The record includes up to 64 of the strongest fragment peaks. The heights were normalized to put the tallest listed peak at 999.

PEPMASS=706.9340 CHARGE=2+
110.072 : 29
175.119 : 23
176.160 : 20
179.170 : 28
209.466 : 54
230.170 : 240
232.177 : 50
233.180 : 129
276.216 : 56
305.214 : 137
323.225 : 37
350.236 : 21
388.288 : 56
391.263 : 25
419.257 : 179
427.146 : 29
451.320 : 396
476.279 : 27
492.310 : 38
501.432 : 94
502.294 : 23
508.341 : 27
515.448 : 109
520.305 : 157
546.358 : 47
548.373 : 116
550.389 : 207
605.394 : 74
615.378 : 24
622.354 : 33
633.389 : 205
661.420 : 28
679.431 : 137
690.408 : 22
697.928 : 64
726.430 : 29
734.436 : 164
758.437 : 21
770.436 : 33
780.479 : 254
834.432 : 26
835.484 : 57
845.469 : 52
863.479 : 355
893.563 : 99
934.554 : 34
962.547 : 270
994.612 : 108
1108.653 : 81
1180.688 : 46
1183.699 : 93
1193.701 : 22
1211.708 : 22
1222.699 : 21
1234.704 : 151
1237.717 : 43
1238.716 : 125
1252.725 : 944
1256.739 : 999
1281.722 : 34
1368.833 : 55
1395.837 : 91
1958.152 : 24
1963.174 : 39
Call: (+304.21)-NTLTEVK(+304.21) (prob. 99%)
Mods: a TMTpro tag on the N-terminus and a TMTpro tag on K7
Error: +0.2 ppm
Bond coverage: 6 of 6
Species: Python bivittatus
Precursor neutral mass: 1411.853 Da
Order taken from the database: none
Labelled peaks:
mz,ion
451.320,y(1)
550.389,y(2)
679.431,y(3)
780.479,y(4)
893.563,y(5)
994.612,y(6)
419.257,b(1)
520.305,b(2)
633.389,b(3)
734.436,b(4)
863.479,b(5)
962.547,b(6)
661.420,y(3)-H2O
502.294,b(2)-H2O
615.378,b(3)-H2O
845.469,b(5)-H2O
391.263,a(1)
492.310,a(2)
605.394,a(3)
835.484,a(5)
934.554,a(6)
697.928,parent-H2O^2
305.214,cleaved tag

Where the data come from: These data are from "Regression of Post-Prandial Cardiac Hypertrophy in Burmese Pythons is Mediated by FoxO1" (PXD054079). Sampled organism(s): Python bivittatus. Experimental condition: material: heart ventricle tissue; mixed: pooled feeding timepoints (TMT multiplex). Digestion was done with trypsin. The experiment used Q Exactive HF-X as its mass spectrometer. Processing: isotope clusters collapsed and converted to charge 1; other peaks left as measured.